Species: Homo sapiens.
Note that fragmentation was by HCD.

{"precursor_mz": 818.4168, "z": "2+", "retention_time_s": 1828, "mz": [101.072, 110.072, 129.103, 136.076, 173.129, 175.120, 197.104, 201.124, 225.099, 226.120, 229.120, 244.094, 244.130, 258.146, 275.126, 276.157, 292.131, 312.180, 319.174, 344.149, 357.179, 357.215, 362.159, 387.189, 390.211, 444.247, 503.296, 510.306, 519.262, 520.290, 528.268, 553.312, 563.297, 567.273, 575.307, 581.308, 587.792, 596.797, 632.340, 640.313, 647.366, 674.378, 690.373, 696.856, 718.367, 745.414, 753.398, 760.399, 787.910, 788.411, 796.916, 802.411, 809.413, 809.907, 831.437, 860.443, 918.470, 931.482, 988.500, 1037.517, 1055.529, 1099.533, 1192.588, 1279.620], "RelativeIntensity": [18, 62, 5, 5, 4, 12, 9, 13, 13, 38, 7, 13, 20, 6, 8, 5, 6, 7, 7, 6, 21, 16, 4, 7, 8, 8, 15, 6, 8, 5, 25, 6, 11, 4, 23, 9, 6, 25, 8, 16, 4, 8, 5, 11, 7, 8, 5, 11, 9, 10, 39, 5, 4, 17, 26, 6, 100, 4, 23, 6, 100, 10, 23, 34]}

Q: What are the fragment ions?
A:
175.120,y1
319.174,y3
390.211,y4
503.296,y5
632.340,y6
760.399,y7
831.437,y8
918.470,y9
1055.529,y10
528.268,y10^2+
1192.588,y11
596.797,y11^2+
1279.620,y12
640.313,y12^2+
696.856,y13^2+
753.398,y14^2+
244.130,b2
357.215,b3
444.247,b4
581.308,b5
718.367,b6
567.273,b10^2+
1037.517,y10-H2O
519.262,y10-H2O^2+
587.792,y11-H2O^2+
226.120,b2-H2O
563.297,b5-H2O
553.312,a5
690.373,a6
809.413,prec-H2O^2+
809.907,prec-NH3^2+
173.129,int(LS-CO)
197.104,int(SH-CO)
201.124,int(LS)
225.099,int(SH)
275.126,int(HH)
344.149,int(SHH-H2O)
362.159,int(SHH)
101.072,imm(Q)
110.072,imm(H)

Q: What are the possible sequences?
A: [Carbamyl]-SLLSHHSAQELAGSR - high, 99%

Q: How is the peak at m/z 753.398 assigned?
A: mz=753.398; ion=y14^2+; description=the last 14 residues (LLSHHSAQELAGSR), charge 2+

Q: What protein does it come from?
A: Hydroxymethylglutaryl-CoA synthase, mitochondrial (HMGCS2, P54868), residues 392 to 406.